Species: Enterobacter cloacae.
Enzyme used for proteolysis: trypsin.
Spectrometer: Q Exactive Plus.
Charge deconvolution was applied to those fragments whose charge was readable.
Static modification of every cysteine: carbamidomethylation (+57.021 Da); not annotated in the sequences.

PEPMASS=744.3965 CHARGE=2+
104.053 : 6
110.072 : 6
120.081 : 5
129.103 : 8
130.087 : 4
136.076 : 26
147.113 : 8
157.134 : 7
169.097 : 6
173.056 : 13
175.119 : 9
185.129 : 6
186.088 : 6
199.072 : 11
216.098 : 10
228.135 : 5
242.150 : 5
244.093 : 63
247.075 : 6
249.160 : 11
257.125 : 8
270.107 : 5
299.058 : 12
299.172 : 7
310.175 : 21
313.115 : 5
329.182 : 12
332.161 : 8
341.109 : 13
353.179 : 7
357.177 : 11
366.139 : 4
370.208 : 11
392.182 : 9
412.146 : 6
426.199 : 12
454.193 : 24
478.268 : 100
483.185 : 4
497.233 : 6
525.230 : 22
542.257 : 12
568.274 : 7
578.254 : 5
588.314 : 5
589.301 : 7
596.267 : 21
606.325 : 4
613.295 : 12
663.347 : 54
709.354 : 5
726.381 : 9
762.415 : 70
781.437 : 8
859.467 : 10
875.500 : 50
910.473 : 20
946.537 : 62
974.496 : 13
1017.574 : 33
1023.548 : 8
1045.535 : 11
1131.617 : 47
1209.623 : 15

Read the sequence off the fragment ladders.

From precursor m/z 744.3965 and charge 2+, the neutral mass comes to 1486.778 Da.

The y series goes from the C-terminus, and its starting value is water plus a proton (19.018):
y1 147.113: +128.095 = K
y2 310.175: +163.062 = Y
y4 478.268: +168.093 = a gap (could be A + P, in either order)
y5 606.325: +128.057 = Q
y6 663.347: +57.022 = G
y7 762.415: +99.068 = V
y8 875.500: +113.085 = L/I
y9 946.537: +71.037 = A
y10 1017.574: +71.037 = A
y11 1131.617: +114.043 = N
From the last y ion up to MH+: 356.17 = an unassigned stretch

Reading from the N-terminal end, the b series starts at a proton (1.007):
b2 173.056: +172.049 = a gap (could be D + G, in either order)
b3 244.093: +71.037 = A
b4 357.177: +113.084 = L/I
b6 542.257: +185.080 = a gap (could be A + N, or G + Q, in either order)
b7 613.295: +71.038 = A
b8 726.381: +113.086 = L/I

Partial sequence: [172.049 Da]ALNAALVGQ[168.093 Da]YK. L is written for L/I.

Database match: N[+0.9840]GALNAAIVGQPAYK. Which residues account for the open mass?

172.049: N[+0.9840]G, 172.048 by calculation
168.093: PA, 168.090 by calculation
The peptide's calculated mass is 1486.778 Da.

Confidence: high, 95%
Fragment ions: 147.113 -> y1, 310.175 -> y2, 478.268 -> y4, 606.325 -> y5, 663.347 -> y6, 762.415 -> y7, 875.500 -> y8, 946.537 -> y9, 1017.574 -> y10, 1131.617 -> y11, 173.056 -> b2, 244.093 -> b3, 357.177 -> b4, 542.257 -> b6, 613.295 -> b7, 726.381 -> b8, 129.103 -> y1-H2O, 130.087 -> y1-NH3, 589.301 -> y5-NH3, 454.193 -> b5-NH3, 525.230 -> b6-NH3, 596.267 -> b7-NH3, 709.354 -> b8-NH3, 216.098 -> a3, 329.182 -> a4, 157.134 -> internal AL-CO, 169.097 -> internal PA, 185.129 -> internal AL, 186.088 -> internal NA, 228.135 -> internal LN, 242.150 -> internal GAL, 257.125 -> internal NAA, 299.172 -> internal ALN, 332.161 -> internal PAY, 370.208 -> internal ALNA, 136.076 -> imm(Y)